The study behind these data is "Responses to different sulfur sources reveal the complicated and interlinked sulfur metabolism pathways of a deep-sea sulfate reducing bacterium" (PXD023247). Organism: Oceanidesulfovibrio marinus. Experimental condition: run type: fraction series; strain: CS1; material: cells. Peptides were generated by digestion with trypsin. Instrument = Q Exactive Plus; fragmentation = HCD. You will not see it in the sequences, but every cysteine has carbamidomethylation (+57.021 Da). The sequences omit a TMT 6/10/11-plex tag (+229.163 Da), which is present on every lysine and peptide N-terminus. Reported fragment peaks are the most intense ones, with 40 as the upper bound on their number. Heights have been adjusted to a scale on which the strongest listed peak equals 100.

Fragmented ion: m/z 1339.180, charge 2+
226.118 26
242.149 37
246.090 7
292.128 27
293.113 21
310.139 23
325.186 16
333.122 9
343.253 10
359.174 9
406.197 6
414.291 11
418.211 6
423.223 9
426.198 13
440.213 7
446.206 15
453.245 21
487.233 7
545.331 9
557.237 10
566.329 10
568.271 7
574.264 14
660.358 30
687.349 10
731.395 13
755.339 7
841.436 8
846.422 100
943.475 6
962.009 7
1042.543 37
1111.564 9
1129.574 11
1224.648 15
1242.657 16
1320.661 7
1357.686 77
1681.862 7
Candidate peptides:
#1 LAMDADPVSLDPQVQLSGGMLQY: 99%
Theoretical neutral mass: 2676.3342 Da
Backbone bonds with an ion: 15 of 22
Source protein: ABC transporter substrate-binding protein (DQK91_19555, A0A6P1ZEQ2)
Protein positions: 27-49
Order not shown by the fragments: P12-V14, Q15-L16, S17-M20, Q22-Y23
Annotated peaks:
internal PQ 226.118
internal QL 242.149
internal GGM 246.090
y2-H2O 292.128
y2-NH3 293.113
y2 310.139
internal PQV 325.186
internal SGGM 333.122
b1 343.253
internal GGML 359.174
y3-NH3 406.197
b2 414.291
y3 423.223
internal DPQV 440.213
internal PQVQ 453.245
b3 545.331
internal PQVQL 566.329
b4 660.358
b5 731.395
y7 755.339
b6 846.422
b7 943.475
b8 1042.543
b9-H2O 1111.564
b9 1129.574
b10-H2O 1224.648
b10 1242.657
y12 1320.661
b11 1357.686
b14 1681.862